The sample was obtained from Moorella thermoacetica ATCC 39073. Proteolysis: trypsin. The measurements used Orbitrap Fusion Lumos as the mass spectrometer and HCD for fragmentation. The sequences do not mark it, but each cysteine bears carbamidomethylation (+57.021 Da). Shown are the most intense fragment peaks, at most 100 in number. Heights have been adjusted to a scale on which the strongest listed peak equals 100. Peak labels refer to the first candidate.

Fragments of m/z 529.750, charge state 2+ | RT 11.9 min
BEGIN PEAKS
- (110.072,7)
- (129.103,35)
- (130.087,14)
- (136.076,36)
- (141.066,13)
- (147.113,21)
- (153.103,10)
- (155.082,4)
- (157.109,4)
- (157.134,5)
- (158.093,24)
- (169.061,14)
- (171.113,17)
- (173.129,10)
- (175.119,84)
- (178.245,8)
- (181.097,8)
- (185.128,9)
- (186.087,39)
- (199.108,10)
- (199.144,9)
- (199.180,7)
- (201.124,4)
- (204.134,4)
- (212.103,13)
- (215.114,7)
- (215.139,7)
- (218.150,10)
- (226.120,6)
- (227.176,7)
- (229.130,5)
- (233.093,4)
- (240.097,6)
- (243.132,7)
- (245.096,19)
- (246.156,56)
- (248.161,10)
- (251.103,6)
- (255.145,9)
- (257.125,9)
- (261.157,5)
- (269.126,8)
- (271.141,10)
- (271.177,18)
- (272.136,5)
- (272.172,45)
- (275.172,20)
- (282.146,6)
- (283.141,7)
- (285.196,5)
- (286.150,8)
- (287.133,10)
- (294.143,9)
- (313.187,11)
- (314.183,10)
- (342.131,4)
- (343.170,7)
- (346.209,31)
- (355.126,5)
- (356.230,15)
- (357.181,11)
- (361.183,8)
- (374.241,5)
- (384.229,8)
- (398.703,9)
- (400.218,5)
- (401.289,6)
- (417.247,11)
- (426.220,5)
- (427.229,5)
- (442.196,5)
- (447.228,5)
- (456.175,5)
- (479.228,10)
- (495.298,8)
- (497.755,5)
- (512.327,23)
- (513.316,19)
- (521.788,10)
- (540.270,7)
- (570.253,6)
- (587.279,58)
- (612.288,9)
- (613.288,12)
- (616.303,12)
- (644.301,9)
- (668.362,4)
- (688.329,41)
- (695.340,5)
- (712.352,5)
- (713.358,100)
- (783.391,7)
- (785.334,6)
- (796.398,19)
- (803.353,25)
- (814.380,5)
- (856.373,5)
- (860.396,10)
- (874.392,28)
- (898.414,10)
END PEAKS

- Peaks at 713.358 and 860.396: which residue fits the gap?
  The gap is 147.038, which matches methionine (M) with oxidation, residue mass 147.035.

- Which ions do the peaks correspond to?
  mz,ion
175.12,y1 +R
272.17,y2 +P
616.30,y5 +SQE
713.36,y6 +P
357.18,y6++
860.40,y7 +M[Oxidation]
479.23,y8++ +P
199.11,b2 +TP
157.11,y1-H2O
158.09,y1-NH3
255.15,y2-NH3
695.34,y6-H2O
796.40,y7-CH4SO
447.23,y8-CH4SO++
181.10,b2-H2O
282.15,b3-CH4SO
171.11,a2
497.76,parent-CH4SO++
442.20,int(PSQE)

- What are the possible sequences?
  TPM[Oxidation]PSQEPR (confident)
Probably mixed in: ANADTPEDAR/2 at m/z 530.24, with b2 186.09, y2 246.16, b3 257.13, y3 361.18, b6 570.25, y5 587.28, y6 688.33, y7 803.35, y8 874.39